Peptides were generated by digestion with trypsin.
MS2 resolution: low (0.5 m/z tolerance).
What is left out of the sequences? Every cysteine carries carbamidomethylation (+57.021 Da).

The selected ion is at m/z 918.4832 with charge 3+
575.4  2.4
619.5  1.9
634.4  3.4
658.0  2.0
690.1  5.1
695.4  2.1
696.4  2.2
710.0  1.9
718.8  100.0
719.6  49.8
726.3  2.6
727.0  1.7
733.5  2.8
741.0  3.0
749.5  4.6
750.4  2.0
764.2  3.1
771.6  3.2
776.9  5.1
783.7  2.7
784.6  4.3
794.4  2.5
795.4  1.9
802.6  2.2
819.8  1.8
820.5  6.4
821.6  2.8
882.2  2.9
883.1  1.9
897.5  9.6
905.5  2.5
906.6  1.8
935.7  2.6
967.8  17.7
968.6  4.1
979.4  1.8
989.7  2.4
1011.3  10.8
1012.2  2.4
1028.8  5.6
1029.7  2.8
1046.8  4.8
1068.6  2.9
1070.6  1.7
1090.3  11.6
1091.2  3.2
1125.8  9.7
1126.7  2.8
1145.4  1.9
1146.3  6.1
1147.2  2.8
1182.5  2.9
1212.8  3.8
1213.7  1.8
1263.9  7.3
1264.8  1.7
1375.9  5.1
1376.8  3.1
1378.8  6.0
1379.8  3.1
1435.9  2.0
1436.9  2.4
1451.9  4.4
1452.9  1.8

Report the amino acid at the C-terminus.
Lysine, written K.

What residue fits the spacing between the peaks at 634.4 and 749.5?
The peaks are 115.1 apart, matching aspartate (D) with residue mass 115.0.

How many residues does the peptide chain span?
A total of 25 residues.

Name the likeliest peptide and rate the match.
KVYLASASPPVVYPNVYGVDM[Oxidation]PSRK
ID confidence: 99%
Other contenders: none in contention

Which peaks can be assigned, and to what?
575.4 is b5, 634.4 is y5, 690.1 is y12^2+, 733.5 is b7, 749.5 is y6, 750.4 is y6 isotope, 771.6 is y13^2+, 802.6 is b8-18, 820.5 is b8, 821.6 is b8 isotope, 905.5 is y8, 906.6 is y8 isotope, 967.8 is y17^2+, 1011.3 is y18^2+, 1046.8 is y19^2+, 1068.6 is y9, 1090.3 is y20^2+, 1125.8 is y21^2+, 1212.8 is b12, 1213.7 is b12 isotope, 1263.9 is y23^2+, 1375.9 is b13, 1376.8 is b13 isotope, 1378.8 is y12, 1379.8 is y12 isotope

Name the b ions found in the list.
b5, b7, b8, b12 and b13.

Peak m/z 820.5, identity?
The ion b8 accounts for m/z 820.5: the first 8 residues (KVYLASAS), charge 1+.